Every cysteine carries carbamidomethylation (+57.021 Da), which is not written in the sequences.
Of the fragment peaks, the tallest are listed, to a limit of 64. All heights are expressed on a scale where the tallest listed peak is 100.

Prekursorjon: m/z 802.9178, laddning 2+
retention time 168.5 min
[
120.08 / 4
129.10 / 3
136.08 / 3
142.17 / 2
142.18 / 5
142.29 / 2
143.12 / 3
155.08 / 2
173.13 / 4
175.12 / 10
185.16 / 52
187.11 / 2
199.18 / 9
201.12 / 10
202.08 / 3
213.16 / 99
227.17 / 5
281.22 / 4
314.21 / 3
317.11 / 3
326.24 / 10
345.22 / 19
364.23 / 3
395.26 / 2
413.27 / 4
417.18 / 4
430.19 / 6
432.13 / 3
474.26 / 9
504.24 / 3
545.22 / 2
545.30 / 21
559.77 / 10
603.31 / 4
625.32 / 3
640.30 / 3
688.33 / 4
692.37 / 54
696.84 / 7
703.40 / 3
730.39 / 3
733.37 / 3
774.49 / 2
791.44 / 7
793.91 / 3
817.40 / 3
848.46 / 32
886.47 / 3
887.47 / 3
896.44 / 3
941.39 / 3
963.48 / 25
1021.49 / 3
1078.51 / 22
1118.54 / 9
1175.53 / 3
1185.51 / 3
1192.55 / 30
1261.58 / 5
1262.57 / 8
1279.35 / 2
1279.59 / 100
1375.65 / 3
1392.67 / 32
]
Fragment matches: 175.12: y1 +R, 345.22: y3 +GI, 474.26: y4 +E, 545.30: y5 +A, 692.37: y6 +F, 791.44: y7 +V, 848.46: y8 +G, 963.48: y9 +D, 1078.51: y10 +D, 1192.55: y11 +N, 1279.59: y12 +S, 640.30: y12^2, 1392.67: y13 +I, 696.84: y13^2, 213.16: b2 +VL, 326.24: b3 +I, 413.27: b4 +S, 1175.53: y11-NH3, 1261.58: y12-H2O, 1262.57: y12-NH3, 1375.65: y13-NH3, 395.26: b4-H2O, 625.32: b6-NH3, 185.16: a2, 793.91: precursor-H2O^2, 173.13: int IS-CO, 199.18: int LI-CO, 201.12: int IS, 202.08: int SN, 227.17: int LI, 314.21: int LIS, 317.11: int SND, 430.19: int ISND, 432.13: int SNDD, 120.08: immonium F
Best hit: VLISNDDGVFAEGIR
Assignment confidence: 99%
Other possibilities: none
Modifications: none; Calculated mass: 1603.8206 Da; Matched intensity: 86%; Bond coverage: 12 of 14; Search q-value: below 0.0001; Measured neutral mass: 1603.821 Da; Order not fixed by the main ion series: V1-L2, G13-I14

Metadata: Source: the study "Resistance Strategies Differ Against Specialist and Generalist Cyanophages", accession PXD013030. Experimental condition: organism: Synechococcus; treatment: cyanophage infection. Protein cleavage by trypsin. Instrument: Q Exactive (fragmentation by HCD).